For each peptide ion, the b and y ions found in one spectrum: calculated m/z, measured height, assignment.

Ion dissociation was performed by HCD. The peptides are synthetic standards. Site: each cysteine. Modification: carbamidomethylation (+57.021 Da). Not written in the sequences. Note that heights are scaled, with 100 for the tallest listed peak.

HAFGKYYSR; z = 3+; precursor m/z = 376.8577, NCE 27
175.119, 41 (y1); 209.103, 42 (b2)
262.151, 31 (y2); 271.148, 8 (b5++)
294.642, 10 (y4++); 352.679, 15 (b6++)
356.172, 11 (b3); 358.690, 4 (y5++)
387.201, 7 (y6++); 413.193, 30 (b4)
425.214, 100 (y3); 460.735, 15 (y7++)
496.253, 18 (y8++); 541.288, 15 (b5)
588.278, 85 (y4); 773.394, 12 (y6)

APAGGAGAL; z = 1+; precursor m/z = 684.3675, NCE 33
132.102, 6 (y1); 169.097, 53 (b2)
203.139, 16 (y2); 240.134, 14 (b3)
260.160, 14 (y3); 297.156, 24 (b4)
331.198, 11 (y4); 354.177, 100 (b5)
425.214, 85 (b6); 445.241, 23 (y6)
482.236, 77 (b7); 553.273, 60 (b8)
613.330, 56 (y8)

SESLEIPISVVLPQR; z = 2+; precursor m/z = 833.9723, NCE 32
175.119, 2 (y1); 217.082, 6 (b2)
304.114, 7 (b3); 400.230, 11 (y3)
417.198, 3 (b4); 504.814, 1 (y9++)
513.314, 5 (y4); 546.241, 10 (b5)
612.383, 4 (y5); 659.325, 2 (b6)
711.451, 3 (y6); 798.483, 7 (y7)
911.567, 2 (y8); 1008.620, 100 (y9)
1121.704, 10 (y10); 1250.747, 7 (y11)

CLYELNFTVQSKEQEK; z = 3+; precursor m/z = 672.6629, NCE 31
147.113, 35 (y1); 274.122, 74 (b2)
276.155, 20 (y2); 404.214, 12 (y3)
437.185, 29 (b3); 488.259, 5 (y8++)
533.257, 14 (y4); 538.783, 6 (y9++)
566.228, 7 (b4); 612.317, 13 (y10++)
669.338, 41 (y11++); 725.880, 49 (y12++)
748.384, 40 (y6); 790.402, 32 (y13++)
871.933, 100 (y14++); 876.442, 50 (y7)
928.475, 15 (y15++); 975.511, 43 (y8)
1076.558, 60 (y9); 1223.627, 22 (y10)
1337.670, 14 (y11)

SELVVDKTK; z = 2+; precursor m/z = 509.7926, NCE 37
147.113, 5 (y1); 217.082, 100 (b2)
248.160, 16 (y2); 330.166, 30 (b3)
345.213, 2 (y6++); 376.255, 22 (y3)
401.755, 2 (y7++); 429.234, 4 (b4)
491.282, 23 (y4); 590.351, 55 (y5)
689.419, 37 (y6); 802.503, 21 (y7)